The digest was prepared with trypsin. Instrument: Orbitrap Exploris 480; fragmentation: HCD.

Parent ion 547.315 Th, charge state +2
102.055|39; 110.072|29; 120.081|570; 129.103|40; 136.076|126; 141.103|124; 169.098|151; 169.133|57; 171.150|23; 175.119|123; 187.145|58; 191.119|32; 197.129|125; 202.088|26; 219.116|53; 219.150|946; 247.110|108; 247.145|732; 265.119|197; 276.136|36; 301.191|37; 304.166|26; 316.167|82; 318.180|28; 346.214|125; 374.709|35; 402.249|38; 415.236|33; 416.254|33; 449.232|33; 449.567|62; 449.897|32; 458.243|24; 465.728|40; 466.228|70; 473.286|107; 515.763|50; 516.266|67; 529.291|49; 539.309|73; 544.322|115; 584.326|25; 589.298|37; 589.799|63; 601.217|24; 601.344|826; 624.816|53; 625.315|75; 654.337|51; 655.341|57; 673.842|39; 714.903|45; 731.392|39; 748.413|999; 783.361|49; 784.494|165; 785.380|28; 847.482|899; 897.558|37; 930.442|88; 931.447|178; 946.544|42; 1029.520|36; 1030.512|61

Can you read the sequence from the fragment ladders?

Precursor at m/z 547.315 and 2+, hence neutral mass 1092.615 Da.

The y ions, taken from the C-terminus, build up from water plus a proton (19.018):
y1 175.119: +156.101 = R
y 473.286: +298.167 = a gap that this step does not resolve
y 544.322: +71.036 = A
y 601.344: +57.022 = G
y 748.413: +147.069 = F
y 847.482: +99.069 = V
y 946.544: +99.062 = V
The last y ion falls 147.08 short of MH+, which corresponds to F

b ladder, read from the N-terminal end, beginning with a proton (1.007):
b2 247.145: +246.138 = a gap that could be F + V
b3 346.214: +99.069 = V

From these steps alone: FVVFGA[298.167]R.

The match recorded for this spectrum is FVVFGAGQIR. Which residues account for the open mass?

- GQI: calculated 298.164, observed 298.167
The peptide's calculated mass is 1092.608 Da.

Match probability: 99%
Matched peaks:
175.119 y1
473.286 y4
544.322 y5
601.344 y6
748.413 y7
374.709 y7²⁺
847.482 y8
946.544 y9
247.145 b2
346.214 b3
731.392 y7-NH3
219.150 a2
276.136 internal FGA
304.166 internal VFG
120.081 immonium F
Probable co-eluting peptide: EYPAFVFEDHNIR/3 at m/z 546.27, with y3 402.249, y4 539.309, y5 654.337, y7 930.442, y8 1029.520